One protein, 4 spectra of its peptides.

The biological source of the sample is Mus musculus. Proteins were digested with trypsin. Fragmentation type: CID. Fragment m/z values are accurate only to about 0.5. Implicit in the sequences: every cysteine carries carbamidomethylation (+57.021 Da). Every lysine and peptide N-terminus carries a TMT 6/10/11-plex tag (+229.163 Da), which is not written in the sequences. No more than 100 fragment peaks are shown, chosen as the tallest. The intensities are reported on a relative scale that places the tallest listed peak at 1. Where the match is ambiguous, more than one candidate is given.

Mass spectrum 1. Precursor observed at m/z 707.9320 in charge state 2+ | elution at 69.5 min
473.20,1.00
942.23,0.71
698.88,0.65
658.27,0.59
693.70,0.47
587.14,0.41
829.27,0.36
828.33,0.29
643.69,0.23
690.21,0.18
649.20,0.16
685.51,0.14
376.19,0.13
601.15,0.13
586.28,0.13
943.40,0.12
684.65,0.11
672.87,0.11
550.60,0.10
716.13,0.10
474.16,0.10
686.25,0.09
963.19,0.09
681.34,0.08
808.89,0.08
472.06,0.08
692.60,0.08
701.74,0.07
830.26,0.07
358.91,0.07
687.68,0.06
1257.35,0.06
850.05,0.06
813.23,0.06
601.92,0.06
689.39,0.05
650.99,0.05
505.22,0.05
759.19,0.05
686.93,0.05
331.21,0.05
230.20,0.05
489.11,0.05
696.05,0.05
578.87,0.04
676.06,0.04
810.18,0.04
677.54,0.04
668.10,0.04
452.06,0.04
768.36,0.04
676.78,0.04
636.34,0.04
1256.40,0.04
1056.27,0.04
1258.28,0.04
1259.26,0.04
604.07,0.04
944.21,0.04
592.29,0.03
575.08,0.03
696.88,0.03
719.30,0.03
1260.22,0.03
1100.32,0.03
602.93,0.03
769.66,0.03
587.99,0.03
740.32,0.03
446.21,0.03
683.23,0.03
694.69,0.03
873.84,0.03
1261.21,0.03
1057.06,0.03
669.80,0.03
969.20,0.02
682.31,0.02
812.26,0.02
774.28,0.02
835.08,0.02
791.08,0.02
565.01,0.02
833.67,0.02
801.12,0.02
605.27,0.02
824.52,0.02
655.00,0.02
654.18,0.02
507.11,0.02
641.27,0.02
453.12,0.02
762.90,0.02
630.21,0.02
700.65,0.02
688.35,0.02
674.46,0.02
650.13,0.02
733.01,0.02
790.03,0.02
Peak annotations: y1 +K at 376.19, y2 +P at 473.20, y3 +I at 586.28, y5 +EL at 828.33, y6 +D at 943.40, b2 +EI at 472.06, b3 +D at 587.14, b4 +E at 716.13, b5 +L at 829.27, b6 +I at 942.23, y4-18 at 681.34, precursor-18(2+) at 698.88, y2+i at 474.16, b3+i at 587.99, b5+i at 830.26, y6+i at 944.21
Best match: EIDELIPK
Posterior probability: 95%

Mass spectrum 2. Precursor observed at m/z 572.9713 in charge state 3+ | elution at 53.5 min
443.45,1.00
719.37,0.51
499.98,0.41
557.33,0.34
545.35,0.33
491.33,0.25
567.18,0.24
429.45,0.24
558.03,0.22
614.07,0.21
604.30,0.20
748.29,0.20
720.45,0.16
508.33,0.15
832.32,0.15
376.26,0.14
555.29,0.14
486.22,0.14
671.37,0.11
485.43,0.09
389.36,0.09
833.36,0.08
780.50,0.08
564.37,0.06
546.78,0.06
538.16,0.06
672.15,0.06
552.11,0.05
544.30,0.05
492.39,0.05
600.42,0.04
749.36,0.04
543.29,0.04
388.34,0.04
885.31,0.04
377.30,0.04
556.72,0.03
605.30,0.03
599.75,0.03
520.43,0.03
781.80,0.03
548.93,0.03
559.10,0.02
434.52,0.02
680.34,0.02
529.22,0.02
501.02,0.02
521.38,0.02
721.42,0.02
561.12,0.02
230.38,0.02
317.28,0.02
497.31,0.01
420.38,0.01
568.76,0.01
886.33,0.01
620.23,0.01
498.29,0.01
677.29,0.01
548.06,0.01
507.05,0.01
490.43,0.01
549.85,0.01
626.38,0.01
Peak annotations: y1 +K at 376.26, y2 +D at 491.33, y3 +I at 604.30, y4 +D at 719.37, y5 +I at 832.32, y6(2+) +H at 485.43, y9(2+) +TGA at 599.75, b5 at 748.29, b6 +H at 885.31, b6(2+) at 443.45, b7(2+) +I at 499.98, b8(2+) +D at 557.33, b9(2+) +I at 614.07, b10(2+) +D at 671.37, precursor-18(3+) at 567.18, y1+i at 377.30, y2+i at 492.39, y3+i at 605.30, y4+i at 720.45, b5+i at 749.36, y5+i at 833.36, b6+i at 886.33
Best match: ECTGAHIDIDK
Posterior probability: 99%

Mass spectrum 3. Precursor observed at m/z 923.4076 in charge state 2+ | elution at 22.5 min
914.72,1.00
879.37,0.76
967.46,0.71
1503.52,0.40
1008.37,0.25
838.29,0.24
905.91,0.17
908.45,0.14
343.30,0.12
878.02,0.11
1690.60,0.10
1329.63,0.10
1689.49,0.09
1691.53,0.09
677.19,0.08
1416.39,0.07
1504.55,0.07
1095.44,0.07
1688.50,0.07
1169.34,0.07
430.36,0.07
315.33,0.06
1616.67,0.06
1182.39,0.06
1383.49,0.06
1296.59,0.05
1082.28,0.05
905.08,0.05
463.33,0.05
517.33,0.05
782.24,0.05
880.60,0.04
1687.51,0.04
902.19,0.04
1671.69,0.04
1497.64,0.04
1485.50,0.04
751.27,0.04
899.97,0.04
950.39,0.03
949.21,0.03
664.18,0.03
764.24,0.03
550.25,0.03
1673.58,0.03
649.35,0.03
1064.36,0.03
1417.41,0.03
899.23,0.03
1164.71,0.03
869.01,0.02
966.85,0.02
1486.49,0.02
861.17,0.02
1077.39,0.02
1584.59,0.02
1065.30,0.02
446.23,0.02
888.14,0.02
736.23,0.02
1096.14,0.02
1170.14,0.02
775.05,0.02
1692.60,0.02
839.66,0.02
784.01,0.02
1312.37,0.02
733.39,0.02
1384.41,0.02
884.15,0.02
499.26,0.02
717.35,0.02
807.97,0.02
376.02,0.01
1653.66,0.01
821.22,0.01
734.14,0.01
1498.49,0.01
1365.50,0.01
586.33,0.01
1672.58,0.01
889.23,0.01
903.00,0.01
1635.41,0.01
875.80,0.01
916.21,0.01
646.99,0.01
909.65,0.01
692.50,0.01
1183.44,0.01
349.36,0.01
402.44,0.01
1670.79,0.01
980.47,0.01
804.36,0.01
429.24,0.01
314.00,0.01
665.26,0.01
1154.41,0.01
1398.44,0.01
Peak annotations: y4 at 463.33, y5 +S at 550.25, y6 +N at 664.18, y7 +S at 751.27, y8 +S at 838.29, y9 +E at 967.46, y10 +D at 1082.28, y11 +S at 1169.34, y12 +C at 1329.63, y13 +S at 1416.39, y14 +S at 1503.52, b1 +I at 343.30, b2 +S at 430.36, b3 +S at 517.33, b4 +C at 677.19, b5 +S at 764.24, b6 +D at 879.37, b7 +E at 1008.37, b8 +S at 1095.44, b9 +S at 1182.39, b10 +N at 1296.59, b11 +S at 1383.49, b12 +N at 1497.64, b13 +S at 1584.59, b14 +S at 1671.69, y9-18 at 949.21, y9-17 at 950.39, y10-18 at 1064.36, y14-18 at 1485.50, b8-18 at 1077.39, a1 at 315.33, a4 at 649.35, precursor-18(2+) at 914.72, y6+i at 665.26, b9+i at 1183.44, b11+i at 1384.41, y13+i at 1417.41, b12+i at 1498.49, y14+i at 1504.55, b14+i at 1672.58
Best match: ISSCSDESSNSNSSR
Posterior probability: 99%

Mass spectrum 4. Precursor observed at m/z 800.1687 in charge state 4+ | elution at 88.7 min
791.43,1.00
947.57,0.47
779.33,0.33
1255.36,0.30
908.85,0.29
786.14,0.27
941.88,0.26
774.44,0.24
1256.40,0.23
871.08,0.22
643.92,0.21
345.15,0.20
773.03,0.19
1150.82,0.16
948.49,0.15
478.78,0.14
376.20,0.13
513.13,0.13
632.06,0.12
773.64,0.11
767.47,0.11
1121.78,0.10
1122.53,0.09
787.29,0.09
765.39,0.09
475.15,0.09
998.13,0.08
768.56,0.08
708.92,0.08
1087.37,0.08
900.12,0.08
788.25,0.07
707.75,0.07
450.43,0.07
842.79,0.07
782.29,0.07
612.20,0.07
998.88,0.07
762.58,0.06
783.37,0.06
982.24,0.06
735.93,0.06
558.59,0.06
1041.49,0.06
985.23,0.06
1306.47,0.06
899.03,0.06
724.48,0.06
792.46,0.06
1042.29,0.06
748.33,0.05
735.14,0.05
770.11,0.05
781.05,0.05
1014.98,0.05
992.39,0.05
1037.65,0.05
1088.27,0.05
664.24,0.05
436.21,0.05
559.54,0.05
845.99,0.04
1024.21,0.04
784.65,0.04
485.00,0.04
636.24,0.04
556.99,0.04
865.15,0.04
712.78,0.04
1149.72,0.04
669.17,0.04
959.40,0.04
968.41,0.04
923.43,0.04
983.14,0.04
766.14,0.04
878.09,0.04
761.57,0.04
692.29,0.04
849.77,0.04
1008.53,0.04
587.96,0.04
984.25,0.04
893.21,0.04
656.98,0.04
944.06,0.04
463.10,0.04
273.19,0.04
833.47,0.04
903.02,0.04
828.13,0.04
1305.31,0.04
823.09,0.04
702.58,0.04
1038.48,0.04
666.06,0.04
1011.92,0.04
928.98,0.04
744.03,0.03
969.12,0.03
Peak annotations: y1 +K at 376.20, y2 +V at 475.15, y7(2+) at 513.13, y14(2+) at 899.03, y15(2+) +P at 947.57, y15(3+) at 632.06, y16(2+) +T at 998.13, y18(2+) +CS at 1121.78, y19(3+) +G at 767.47, b8(2+) at 478.78
Best match: AGADIELGCSTPLMEAAQEGHLELVK
Posterior probability: 99%

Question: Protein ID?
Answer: Ankyrin repeat domain-containing protein 17 (Ankrd17, Q99NH0).